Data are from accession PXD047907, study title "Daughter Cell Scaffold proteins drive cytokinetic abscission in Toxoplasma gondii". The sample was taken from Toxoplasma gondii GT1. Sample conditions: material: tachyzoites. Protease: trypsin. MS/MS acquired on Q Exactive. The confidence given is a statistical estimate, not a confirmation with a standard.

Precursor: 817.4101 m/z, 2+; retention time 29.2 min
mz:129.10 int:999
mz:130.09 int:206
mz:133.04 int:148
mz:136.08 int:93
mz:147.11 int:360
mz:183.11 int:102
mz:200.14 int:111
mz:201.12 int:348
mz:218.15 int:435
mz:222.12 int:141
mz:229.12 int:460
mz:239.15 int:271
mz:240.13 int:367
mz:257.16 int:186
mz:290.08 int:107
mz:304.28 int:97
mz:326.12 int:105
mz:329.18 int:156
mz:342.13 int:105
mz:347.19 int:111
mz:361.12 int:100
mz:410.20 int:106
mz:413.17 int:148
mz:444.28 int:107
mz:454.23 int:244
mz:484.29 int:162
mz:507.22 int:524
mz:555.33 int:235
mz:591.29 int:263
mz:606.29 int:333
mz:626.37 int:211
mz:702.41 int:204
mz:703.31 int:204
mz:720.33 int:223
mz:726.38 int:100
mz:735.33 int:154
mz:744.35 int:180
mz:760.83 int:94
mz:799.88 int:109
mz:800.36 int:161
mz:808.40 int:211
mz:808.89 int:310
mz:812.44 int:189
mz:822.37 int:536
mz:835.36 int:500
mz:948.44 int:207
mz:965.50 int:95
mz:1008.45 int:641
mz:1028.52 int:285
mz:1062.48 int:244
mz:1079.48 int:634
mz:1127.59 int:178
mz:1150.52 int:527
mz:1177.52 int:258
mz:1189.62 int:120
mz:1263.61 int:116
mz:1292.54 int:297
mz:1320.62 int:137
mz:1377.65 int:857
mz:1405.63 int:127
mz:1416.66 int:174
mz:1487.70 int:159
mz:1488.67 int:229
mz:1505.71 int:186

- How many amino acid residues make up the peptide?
  Residue count: 15.

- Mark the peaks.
  147.11 (y1+); 218.15 (y2+); 347.19 (y3+); 507.22 (y4+); 606.29 (y5+); 735.33 (y6+); 822.37 (y7+); 1008.45 (y8+); 1079.48 (y9+); 1150.52 (y10+); 1263.61 (y11+); 1320.62 (y12+); 1377.65 (y13+); 1505.71 (y14+); 257.16 (b2+); 484.29 (b5+); 555.33 (b6+); 626.37 (b7+); 812.44 (b8+); 1028.52 (b10+); 1127.59 (b11+); 1416.66 (b13+); 1487.70 (b14+); 744.35 (b14++); 129.10 (y1-H2O+); 130.09 (y1-NH3+); 200.14 (y2-H2O+); 201.12 (y2-NH3+); 329.18 (y3-H2O+); 1488.67 (y14-NH3+); 239.15 (b2-H2O+); 240.13 (b2-NH3+); 808.40 (prec-H2O++); 808.89 (prec-NH3++); 290.08 (int C[+57.0215]E); 361.12 (int C[+57.0215]EA); 133.04 (C(cam) immonium)

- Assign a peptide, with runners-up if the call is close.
  KQGGLAAWSEVC[+57.0215]EAK
Match confidence: almost certain, 99%
Could also be: nothing close
Apparently also in the isolation window: IDLDDNIDEHGSYK/2 at m/z 817.37, with 229.12 (b2+); 454.23 (y4+); 591.29 (y5+); 720.33 (y6+); 835.36 (y7+); 948.44 (y8+); 1177.52 (y10+); 1292.54 (y11+); 1405.63 (y12+)